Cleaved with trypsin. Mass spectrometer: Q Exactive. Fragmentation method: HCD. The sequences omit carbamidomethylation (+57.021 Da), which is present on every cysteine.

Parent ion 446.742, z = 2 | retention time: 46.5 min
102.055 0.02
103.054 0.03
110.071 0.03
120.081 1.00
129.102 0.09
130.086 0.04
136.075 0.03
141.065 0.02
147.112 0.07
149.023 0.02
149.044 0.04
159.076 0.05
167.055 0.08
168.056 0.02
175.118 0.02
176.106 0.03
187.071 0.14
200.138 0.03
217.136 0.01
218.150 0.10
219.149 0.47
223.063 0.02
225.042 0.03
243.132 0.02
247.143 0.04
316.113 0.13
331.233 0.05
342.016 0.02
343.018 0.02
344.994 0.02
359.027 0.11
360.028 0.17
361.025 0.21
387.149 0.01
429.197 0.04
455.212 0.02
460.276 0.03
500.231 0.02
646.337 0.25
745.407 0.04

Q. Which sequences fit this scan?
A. FVGEELAK, probability 0.99

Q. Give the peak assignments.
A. 102.055 immonium E; 120.081 immonium F; 129.102 y1-H2O; 130.086 y1-NH3; 147.112 y1; 159.076 internal GE-CO; 187.071 internal GE; 200.138 y2-H2O; 218.150 y2; 219.149 a2; 243.132 internal EL; 247.143 b2; 316.113 internal GEE; 331.233 y3; 429.197 internal GEEL; 460.276 y4; 646.337 y6; 745.407 y7

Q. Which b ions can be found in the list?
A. b2.